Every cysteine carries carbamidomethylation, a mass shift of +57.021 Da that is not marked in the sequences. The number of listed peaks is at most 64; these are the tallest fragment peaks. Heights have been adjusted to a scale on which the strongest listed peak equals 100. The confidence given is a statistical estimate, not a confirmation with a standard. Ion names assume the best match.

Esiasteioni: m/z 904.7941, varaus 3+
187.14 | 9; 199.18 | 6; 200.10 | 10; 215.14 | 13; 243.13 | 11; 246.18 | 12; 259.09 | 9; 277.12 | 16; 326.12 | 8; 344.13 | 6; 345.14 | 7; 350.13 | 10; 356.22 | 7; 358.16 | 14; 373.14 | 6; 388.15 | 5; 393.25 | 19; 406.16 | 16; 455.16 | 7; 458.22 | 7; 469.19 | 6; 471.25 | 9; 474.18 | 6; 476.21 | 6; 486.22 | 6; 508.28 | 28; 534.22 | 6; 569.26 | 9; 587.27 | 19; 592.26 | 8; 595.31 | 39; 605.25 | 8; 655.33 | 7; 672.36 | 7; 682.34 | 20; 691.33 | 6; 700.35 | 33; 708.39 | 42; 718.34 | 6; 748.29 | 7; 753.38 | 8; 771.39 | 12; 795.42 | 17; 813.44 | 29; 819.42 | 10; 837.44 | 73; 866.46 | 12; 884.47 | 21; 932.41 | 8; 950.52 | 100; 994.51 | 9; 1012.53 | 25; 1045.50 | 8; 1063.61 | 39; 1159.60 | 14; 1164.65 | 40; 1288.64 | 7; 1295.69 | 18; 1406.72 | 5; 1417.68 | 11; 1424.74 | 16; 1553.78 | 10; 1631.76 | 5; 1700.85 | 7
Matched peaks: 246.18 (y2 +VK) | 393.25 (y3 +F) | 508.28 (y4 +D) | 595.31 (y5 +S) | 708.39 (y6 +L) | 837.44 (y7 +E) | 950.52 (y8 +I) | 1063.61 (y9 +L) | 1164.65 (y10 +T) | 1295.69 (y11 +M) | 1424.74 (y12 +E) | 1553.78 (y13 +E) | 1700.85 (y14 +F) | 215.14 (b2 +LT) | 458.22 (b4 +QD) | 587.27 (b5 +E) | 700.35 (b6 +L) | 813.44 (b7 +L) | 884.47 (b8 +A) | 1012.53 (b9 +Q) | 1159.60 (b10 +F) | 1288.64 (b11 +E) | 1417.68 (b12 +E) | 819.42 (y7-H2O) | 1406.72 (y12-H2O) | 569.26 (b5-H2O) | 682.34 (b6-H2O) | 795.42 (b7-H2O) | 866.46 (b8-H2O) | 994.51 (b9-H2O) | 1631.76 (b14-H2O) | 187.14 (a2) | 672.36 (a6) | 200.10 (int AQ) | 243.13 (int EL) | 277.12 (int FE) | 345.14 (int TQD) | 350.13 (int SDF) | 356.22 (int ELL) | 358.16 (int DEL) | 373.14 (int QDE) | 388.15 (int FEE-H2O) | 406.16 (int FEE) | 471.25 (int DELL) | 474.18 (int TQDE) | 476.21 (int AQFE) | 486.22 (int QDEL) | 534.22 (int QFEE)
Ranking:
  LTQDELLAQFEEMTLIELSDFVK (almost certain)
Mods: none
Elemental formula: C122H194N26O41S
Calculated mass: 2711.3616 Da
Precursor mass error: -0.4 ppm
Matched intensity: 88%
Backbone bonds with an ion: 19 of 22
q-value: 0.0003
Organism: Streptomyces rimosus

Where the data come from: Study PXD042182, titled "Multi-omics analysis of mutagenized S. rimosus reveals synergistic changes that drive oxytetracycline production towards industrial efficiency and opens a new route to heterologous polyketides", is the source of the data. This one is from Streptomyces rimosus subsp. rimosus. Experimental condition: material: cells. Protein digestion was performed with trypsin. The experiment used Q Exactive HF as its mass spectrometer. The peak lists were processed by MaxQuant, which moves fragments of known charge to their 1+ m/z.